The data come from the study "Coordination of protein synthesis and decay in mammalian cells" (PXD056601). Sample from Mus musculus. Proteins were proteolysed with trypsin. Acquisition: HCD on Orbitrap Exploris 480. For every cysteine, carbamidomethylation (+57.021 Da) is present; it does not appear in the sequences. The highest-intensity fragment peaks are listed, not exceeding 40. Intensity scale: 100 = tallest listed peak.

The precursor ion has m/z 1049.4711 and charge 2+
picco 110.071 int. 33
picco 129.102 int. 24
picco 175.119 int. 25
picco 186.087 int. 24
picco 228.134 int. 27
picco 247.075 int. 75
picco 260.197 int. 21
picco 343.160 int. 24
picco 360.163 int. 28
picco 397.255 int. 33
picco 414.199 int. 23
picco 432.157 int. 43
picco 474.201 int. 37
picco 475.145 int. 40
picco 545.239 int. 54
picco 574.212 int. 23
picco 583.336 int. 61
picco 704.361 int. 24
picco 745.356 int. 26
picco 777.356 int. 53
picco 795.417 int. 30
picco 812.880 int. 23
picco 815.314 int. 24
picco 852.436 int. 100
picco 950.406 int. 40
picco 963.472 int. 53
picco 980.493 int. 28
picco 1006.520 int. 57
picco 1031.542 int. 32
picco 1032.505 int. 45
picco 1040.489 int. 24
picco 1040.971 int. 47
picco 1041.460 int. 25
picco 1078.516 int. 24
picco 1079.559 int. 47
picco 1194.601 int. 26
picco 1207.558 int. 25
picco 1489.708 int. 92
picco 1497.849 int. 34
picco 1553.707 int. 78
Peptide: MDINAPDM(ox)DVQGPDWHLK - high, 99%
Modified residues: oxidation on M8
Mass error: -0.9 ppm
Protein: AHNAK nucleoprotein (Ahnak, E9Q616)
Protein's organism: Mus musculus
Observed mass: 2096.928 Da
Order not shown by the fragments: M1-D2, P6-M8, P13-D14, L17-K18
Assignments:
picco 110.071 int. 33 = Imm-H
picco 129.102 int. 24 = y1-H2O
picco 175.119 int. 25 = unassigned
picco 186.087 int. 24 = internal NA
picco 228.134 int. 27 = internal IN
picco 247.075 int. 75 = b2
picco 260.197 int. 21 = y2
picco 343.160 int. 24 = internal DIN
picco 360.163 int. 28 = b3
picco 397.255 int. 33 = y3
picco 414.199 int. 23 = internal DINA
picco 432.157 int. 43 = unassigned
picco 474.201 int. 37 = b4
picco 475.145 int. 40 = unassigned
picco 545.239 int. 54 = b5
picco 574.212 int. 23 = unassigned
picco 583.336 int. 61 = y4
picco 704.361 int. 24 = unassigned
picco 745.356 int. 26 = y13-CH4SO++
picco 777.356 int. 53 = y13++
picco 795.417 int. 30 = y6
picco 812.880 int. 23 = y14++
picco 815.314 int. 24 = unassigned
picco 852.436 int. 100 = y7
picco 950.406 int. 40 = unassigned
picco 963.472 int. 53 = y8-NH3
picco 980.493 int. 28 = y8
picco 1006.520 int. 57 = unassigned
picco 1031.542 int. 32 = unassigned
picco 1032.505 int. 45 = unassigned
picco 1040.489 int. 24 = unassigned
picco 1040.971 int. 47 = unassigned
picco 1041.460 int. 25 = unassigned
picco 1078.516 int. 24 = unassigned
picco 1079.559 int. 47 = y9
picco 1194.601 int. 26 = y10
picco 1207.558 int. 25 = unassigned
picco 1489.708 int. 92 = y13-CH4SO
picco 1497.849 int. 34 = unassigned
picco 1553.707 int. 78 = y13